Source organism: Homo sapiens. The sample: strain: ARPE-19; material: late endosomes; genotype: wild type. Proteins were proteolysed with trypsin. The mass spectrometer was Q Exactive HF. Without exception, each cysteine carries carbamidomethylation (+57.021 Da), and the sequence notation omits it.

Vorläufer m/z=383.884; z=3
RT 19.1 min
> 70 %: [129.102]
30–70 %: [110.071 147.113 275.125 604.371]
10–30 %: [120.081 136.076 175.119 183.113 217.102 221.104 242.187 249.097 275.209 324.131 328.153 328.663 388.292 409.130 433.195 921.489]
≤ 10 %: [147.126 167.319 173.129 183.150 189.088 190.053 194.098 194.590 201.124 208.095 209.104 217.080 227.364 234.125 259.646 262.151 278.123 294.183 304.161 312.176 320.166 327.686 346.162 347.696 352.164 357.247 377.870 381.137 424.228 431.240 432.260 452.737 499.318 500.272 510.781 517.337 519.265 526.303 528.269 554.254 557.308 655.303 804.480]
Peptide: HHASISELKK
Conf.: secure, 99%
Mods: none; Monoisotopic mass: 1148.6302 Da; Bonds covered: 8 of 9; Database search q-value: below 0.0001; Protein match: Protein 4.1 (EPB41, P11171); Protein's organism: Homo sapiens
Ions assigned:
- y1 +K, 147.113
- y2 +K, 275.209
- y3 +L, 388.292
- y4 +E, 517.337
- y5 +S, 604.371
- y7 +SI, 804.480
- b2 +HH, 275.125
- b3 +A, 346.162
- b4 +S, 433.195
- b4²⁺, 217.102
- y1-H2O, 129.102
- y4-H2O, 499.318
- b3-H2O, 328.153
- b4-H2O²⁺, 208.095
- b5-H2O, 528.269
- Imm-H, 110.071